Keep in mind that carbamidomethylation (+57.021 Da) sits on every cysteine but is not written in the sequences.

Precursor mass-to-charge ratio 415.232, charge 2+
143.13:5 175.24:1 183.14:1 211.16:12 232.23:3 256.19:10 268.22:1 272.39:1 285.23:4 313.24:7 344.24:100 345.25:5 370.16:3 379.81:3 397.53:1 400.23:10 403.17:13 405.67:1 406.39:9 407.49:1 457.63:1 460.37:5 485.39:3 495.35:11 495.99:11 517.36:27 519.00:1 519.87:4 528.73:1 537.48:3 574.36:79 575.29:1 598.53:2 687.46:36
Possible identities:
1. AALGGDLGR (very high, 99%)
PTMs: none
Calculated monoisotopic mass: 828.4454 Da
Matched intensity: 80%
Bonds covered: 7 of 8
Precursor neutral mass: 828.449 Da
Labelled peaks:
ion	m/z
y7^2	344.24
y6	574.36
y7	687.46
y5	517.36
b3	256.19
parent-H2O^2	406.39
b4	313.24
y3	345.25
y4	460.37
b2	143.13
a4	285.23
y2	232.23
y8^2	379.81
b6	485.39
b5	370.16
b7	598.53
y6 isotope	575.29

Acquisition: Sample details: material: root nodule bacteroids. The protease used was trypsin. Tandem mass spectra were obtained on LTQ Orbitrap by means of CID fragmentation. Fragment m/z values are accurate only to about 0.5.